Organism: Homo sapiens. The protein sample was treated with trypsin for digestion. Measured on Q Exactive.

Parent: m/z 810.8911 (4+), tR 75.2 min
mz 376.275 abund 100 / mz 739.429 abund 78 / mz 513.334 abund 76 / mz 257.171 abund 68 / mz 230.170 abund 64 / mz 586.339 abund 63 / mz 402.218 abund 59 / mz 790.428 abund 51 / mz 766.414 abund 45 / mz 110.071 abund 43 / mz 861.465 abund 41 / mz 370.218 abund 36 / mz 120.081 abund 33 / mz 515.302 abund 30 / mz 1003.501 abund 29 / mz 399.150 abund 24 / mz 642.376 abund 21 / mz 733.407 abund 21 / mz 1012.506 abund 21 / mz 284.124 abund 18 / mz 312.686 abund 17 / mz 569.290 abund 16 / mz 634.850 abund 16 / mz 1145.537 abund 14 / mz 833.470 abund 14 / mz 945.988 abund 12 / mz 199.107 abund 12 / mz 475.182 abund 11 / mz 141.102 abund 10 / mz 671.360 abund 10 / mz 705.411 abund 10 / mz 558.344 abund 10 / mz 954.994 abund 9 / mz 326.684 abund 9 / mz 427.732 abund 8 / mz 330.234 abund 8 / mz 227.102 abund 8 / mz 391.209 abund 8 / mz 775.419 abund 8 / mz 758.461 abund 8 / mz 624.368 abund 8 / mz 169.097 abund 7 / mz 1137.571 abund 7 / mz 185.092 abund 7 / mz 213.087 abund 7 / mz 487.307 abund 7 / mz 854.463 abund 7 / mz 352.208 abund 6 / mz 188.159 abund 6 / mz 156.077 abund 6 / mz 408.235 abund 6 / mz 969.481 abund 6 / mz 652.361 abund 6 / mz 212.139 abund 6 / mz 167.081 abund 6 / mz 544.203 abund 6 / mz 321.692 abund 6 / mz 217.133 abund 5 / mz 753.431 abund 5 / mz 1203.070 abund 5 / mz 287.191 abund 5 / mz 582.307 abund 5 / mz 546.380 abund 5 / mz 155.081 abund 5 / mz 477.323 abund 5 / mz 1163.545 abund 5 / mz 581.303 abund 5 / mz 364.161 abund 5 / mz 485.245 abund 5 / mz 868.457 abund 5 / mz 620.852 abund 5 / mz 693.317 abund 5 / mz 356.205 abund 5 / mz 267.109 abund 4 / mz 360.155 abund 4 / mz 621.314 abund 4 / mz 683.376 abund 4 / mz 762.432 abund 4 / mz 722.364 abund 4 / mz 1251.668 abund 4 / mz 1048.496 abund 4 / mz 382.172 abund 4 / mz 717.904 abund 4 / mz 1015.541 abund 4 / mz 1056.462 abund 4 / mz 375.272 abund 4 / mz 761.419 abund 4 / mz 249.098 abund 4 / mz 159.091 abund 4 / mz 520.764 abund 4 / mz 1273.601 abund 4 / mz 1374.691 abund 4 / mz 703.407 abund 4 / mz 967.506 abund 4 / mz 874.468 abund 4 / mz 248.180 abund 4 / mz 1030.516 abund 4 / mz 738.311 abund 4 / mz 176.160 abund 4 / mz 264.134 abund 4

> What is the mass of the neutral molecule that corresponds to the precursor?
By the relation M = (m/z − 1.00728) × 4, M is 3239.535 Da.

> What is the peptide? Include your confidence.
[+229.1629]-GDLAFGAPGPRPPS[+79.9663]PFDDPADDPEHK[+229.1629] (high)

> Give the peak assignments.
y1 376.275 | y2 513.334 | y2++ 257.171 | y3 642.376 | y3++ 321.692 | y4 739.429 | y4++ 370.218 | y5 854.463 | y5++ 427.732 | y6 969.481 | y6++ 485.245 | y7++ 520.764 | y8 1137.571 | y8++ 569.290 | b1 287.191 | b2 402.218 | b3 515.302 | b4 586.339 | b5 733.407 | b6 790.428 | b7 861.465 | b9 1015.541 | b11++ 634.850 | b12++ 683.376 | y3-H2O 624.368 | y3-H2O++ 312.686 | y16-NH3++ 1056.462 | b11-NH3 1251.668 | b14-H3PO4++ 766.414 | b17-H3PO4++ 945.988 | b18-H3PO4++ 1003.501 | a3 487.307 | a4 558.344 | a5 705.411 | a6 762.432 | a7 833.470 | internal AP-CO 141.102 | internal PG 155.081 | internal AP 169.097 | internal DP-CO 185.092 | internal PE-CO 199.107 | internal DP 213.087 | internal PE 227.102 | internal EH-H2O 249.098 | internal EH 267.109 | internal DPA 284.124 | internal PFD 360.155 | internal PEH 364.161 | internal DDPA 399.150 | internal PGPR 408.235 | internal PFDD 475.182 | H immonium 110.071 | F immonium 120.081 | cleaved tag 230.170

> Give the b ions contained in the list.
b1, b2, b3, b4, b5, b6, b7, b9, b11 and b12.